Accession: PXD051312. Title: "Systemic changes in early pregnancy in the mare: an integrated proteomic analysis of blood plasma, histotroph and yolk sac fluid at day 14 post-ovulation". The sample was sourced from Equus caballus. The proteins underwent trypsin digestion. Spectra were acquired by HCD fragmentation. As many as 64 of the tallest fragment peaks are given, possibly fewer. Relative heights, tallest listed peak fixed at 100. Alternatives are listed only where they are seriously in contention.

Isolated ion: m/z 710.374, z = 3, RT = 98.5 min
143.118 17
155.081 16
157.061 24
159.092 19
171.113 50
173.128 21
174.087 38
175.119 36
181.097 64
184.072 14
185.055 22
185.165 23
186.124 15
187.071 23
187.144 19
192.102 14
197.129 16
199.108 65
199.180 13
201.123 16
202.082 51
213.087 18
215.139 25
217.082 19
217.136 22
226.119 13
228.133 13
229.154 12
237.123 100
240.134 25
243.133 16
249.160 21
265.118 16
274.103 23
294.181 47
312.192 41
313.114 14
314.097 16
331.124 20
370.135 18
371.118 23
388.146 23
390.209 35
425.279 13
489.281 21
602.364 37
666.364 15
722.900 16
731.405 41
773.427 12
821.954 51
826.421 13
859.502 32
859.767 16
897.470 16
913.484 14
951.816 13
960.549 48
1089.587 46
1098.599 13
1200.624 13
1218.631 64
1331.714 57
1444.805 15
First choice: NSEGVPTILEETKELVGRAS
Posterior probability: 0.99
Monoisotopic mass: 2128.1012 Da
Explained intensity: 68%
Protein match: Protein diaphanous homolog 1 (DIAPH1, F6Y6I7)
Organism: Equus caballus
Observed mass: 2128.100 Da
Order taken from the database: N1-S2, G17-S20
Fragment assignments:
390.209 → y4+
489.281 → y5+
602.364 → y6+
731.405 → y7+
859.502 → y8+
960.549 → y9+
1089.587 → y10+
1218.631 → y11+
1331.714 → y12+
666.364 → y12++
1444.805 → y13+
722.900 → y13++
773.427 → y14++
821.954 → y15++
202.082 → b2+
331.124 → b3+
388.146 → b4+
1200.624 → y11-H2O+
184.072 → b2-H2O+
185.055 → b2-NH3+
313.114 → b3-H2O+
314.097 → b3-NH3+
370.135 → b4-H2O+
371.118 → b4-NH3+
174.087 → a2+
171.113 → internal-PT-CO
181.097 → internal-PT-H2O
187.071 → internal-EG
187.144 → internal-TI-CO
197.129 → internal-VP
199.108 → internal-PT
215.139 → internal-TI
217.082 → internal-SE
243.133 → internal-LE
274.103 → internal-SEG
294.181 → internal-PTI-H2O
312.192 → internal-PTI
425.279 → internal-PTIL